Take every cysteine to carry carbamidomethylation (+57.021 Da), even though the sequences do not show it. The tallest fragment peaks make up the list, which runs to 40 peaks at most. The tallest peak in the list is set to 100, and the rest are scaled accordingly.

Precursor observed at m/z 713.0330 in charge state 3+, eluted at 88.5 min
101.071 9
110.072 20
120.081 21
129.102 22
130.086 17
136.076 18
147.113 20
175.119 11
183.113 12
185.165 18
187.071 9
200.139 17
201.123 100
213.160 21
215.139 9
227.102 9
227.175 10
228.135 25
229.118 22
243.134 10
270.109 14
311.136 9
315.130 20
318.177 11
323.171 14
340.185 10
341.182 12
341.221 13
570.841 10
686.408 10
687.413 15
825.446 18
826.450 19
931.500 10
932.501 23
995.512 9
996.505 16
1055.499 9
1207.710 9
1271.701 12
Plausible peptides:
  DLEEELHPGEVLVM(ox)LVGNK [60%]
  anything else [40%]
Ion assignments: [(201.12, "a2"), (129.10, "y1-18"), (229.12, "b2"), (110.07, "Imm-H"), (147.11, "y1"), (130.09, "y1-17"), (1271.70, "y12"), (318.18, "y3"), (1207.71, "y12-64")]

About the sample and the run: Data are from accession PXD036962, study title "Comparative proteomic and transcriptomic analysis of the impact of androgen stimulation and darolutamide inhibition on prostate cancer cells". Species sampled: Homo sapiens. Recorded for this sample: strain: VCaP; material: prostate cancer cell line. Cleavage enzyme: trypsin. Fragmentation: HCD; instrument: Q Exactive Plus.